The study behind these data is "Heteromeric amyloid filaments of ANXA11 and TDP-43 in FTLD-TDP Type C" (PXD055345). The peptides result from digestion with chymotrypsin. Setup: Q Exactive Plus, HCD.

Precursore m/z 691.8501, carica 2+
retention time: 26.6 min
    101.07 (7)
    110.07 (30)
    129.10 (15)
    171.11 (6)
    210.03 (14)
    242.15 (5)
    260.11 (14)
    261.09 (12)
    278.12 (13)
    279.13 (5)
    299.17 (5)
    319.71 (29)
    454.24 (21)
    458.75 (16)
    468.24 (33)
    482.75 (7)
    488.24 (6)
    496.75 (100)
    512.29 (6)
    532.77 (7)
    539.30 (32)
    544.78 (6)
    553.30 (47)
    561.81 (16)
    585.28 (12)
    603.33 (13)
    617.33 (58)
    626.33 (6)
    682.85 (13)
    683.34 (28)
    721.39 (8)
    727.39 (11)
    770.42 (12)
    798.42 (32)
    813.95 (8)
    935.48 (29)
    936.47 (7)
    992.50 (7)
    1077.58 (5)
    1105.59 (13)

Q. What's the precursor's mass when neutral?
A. From (m/z − 1.00728) × 2 we get 1381.686 Da.

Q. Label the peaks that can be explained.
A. 278.12 y2, 585.28 y5, 512.29 b4, 727.39 b6, 798.42 b7, 935.48 b8, 468.24 b8(2+), 992.50 b9, 496.75 b9(2+), 1105.59 b10, 553.30 b10(2+), 617.33 b11(2+), 260.11 y2-H2O, 261.09 y2-NH3, 488.24 b9-NH3(2+), 544.78 b10-NH3(2+), 1077.58 a10, 682.85 parent-H2O(2+), 683.34 parent-NH3(2+), 171.11 int(GL), 242.15 int(LQ), 299.17 int(GLQ), 101.07 imm(Q), 110.07 imm(H)

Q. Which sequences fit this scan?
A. RQVQSQAHGLQM
Match probability: 0.99

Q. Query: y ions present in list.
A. y2 and y5.

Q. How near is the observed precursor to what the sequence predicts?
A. The theoretical m/z is 691.8515, which gives an error of -2.0 ppm.